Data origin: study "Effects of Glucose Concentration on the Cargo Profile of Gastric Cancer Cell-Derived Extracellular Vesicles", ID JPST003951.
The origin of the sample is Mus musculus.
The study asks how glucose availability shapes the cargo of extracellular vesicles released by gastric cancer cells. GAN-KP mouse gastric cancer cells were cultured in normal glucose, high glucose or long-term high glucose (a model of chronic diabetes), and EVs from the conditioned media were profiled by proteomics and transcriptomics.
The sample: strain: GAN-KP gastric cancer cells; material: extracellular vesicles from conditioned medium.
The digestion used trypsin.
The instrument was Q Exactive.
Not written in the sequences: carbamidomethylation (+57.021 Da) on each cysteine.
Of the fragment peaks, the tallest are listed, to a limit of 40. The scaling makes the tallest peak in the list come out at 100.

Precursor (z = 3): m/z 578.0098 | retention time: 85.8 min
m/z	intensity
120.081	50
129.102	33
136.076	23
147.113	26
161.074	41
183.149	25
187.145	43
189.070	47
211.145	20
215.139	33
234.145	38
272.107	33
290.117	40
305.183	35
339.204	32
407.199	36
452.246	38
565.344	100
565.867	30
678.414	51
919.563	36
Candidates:
- GMTLVTPLQLLLFASK [0.99]
Modifications: none; Calculated mass: 1731.0005 Da; Error: +4.1 ppm; Cleavages seen: 9 of 15; From protein: ATP-dependent RNA helicase A (Dhx9, O70133); Residues: 1060-1075; Observed mass: 1731.008 Da; Residues whose order the peaks leave open: G1-M2, L4-L8, Q9-L10
Ion assignments: y5+ = 565.344 | y6+ = 678.414 | Imm-F = 120.081 | b2+ = 189.070 | TL-CO internal = 187.145 | a2+ = 161.074 | b3+ = 290.117 | y2+ = 234.145 | y4+ = 452.246 | y8+ = 919.563 | y3+ = 305.183 | b3-H2O+ = 272.107 | y1-H2O+ = 129.102 | TL internal = 215.139 | PLQ internal = 339.204 | y1+ = 147.113 | PL-CO internal = 183.149 | PL internal = 211.145